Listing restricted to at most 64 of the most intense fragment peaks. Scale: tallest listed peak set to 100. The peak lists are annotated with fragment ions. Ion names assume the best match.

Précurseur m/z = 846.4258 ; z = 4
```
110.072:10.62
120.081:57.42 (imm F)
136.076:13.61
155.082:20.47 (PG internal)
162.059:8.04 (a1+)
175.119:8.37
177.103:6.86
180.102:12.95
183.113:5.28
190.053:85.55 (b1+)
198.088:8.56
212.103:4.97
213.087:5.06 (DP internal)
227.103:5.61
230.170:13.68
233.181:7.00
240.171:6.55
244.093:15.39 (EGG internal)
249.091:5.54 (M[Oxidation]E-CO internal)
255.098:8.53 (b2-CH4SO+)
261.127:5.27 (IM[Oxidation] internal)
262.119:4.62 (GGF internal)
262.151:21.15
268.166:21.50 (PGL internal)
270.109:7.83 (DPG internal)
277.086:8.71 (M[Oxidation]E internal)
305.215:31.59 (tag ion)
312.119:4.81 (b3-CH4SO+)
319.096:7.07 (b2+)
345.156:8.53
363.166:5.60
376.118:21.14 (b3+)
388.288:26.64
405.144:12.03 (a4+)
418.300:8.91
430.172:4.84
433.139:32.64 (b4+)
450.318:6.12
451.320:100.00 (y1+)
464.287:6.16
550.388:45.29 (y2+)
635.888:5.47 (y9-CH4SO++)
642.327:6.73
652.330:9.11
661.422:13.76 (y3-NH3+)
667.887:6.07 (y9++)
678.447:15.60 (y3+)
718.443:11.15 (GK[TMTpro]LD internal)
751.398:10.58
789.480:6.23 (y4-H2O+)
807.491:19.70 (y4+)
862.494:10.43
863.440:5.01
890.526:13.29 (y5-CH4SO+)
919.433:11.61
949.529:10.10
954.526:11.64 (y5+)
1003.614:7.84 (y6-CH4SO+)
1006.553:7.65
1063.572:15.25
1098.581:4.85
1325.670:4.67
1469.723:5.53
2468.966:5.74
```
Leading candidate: [Acetyl]-M[Oxidation]EGGFGSDFGGSGSGK[TMTpro]LDPGLIM[Oxidation]EQVK[TMTpro] (90%)
Chemical formula: C134[13C]14H234N32[15N]4O49S2 | Share of listed intensity explained: 67% | Backbone bonds with an ion: 10 of 26 | From protein: Mitochondrial import inner membrane translocase subunit Tim13 (TIMM13, Q9Y5L4) | Residues: 1-27 | Species: Homo sapiens | Residues whose order the peaks leave open: F5-D18, P19-I22

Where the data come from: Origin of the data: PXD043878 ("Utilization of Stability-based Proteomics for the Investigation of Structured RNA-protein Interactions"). The sample was taken from Homo sapiens. The sample: strain: LNCaP; material: nuclear lysate. The peptides result from digestion with trypsin. The mass spectrometer used was Orbitrap Exploris 480, with HCD as the fragmentation method.